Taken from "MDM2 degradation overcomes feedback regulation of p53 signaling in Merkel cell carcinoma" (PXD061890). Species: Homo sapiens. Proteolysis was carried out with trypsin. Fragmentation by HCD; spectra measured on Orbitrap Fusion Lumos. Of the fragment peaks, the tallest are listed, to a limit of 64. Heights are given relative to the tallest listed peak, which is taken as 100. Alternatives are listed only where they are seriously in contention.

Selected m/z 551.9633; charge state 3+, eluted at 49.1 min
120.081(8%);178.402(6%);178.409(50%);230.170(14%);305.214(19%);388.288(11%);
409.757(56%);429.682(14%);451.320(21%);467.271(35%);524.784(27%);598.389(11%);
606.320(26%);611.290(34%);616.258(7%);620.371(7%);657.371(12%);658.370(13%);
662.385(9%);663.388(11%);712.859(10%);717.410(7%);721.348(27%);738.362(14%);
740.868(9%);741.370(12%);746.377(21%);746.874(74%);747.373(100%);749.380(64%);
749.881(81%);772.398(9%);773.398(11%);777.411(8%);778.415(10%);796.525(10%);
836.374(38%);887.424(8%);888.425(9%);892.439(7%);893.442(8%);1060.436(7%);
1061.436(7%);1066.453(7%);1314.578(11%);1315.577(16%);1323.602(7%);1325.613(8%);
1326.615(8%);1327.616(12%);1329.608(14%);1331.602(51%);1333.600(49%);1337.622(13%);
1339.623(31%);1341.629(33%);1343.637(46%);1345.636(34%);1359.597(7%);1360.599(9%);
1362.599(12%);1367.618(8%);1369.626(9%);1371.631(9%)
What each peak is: y(1) at 451.320, y(2) at 598.389, y(4) at 796.525, y(5)^2 at 467.271, y(6)^2 at 524.784, b(2) at 606.320, b(3) at 721.348, Imm-F at 120.081, whole tag at 305.214
Proposed sequence: (tmtpro)-WDDDVVFK(tmtpro) and a sodium ion in place of a proton (+21.982 Da), position not fixed by the fragments, 40%
Neutral mass: 1652.868 Da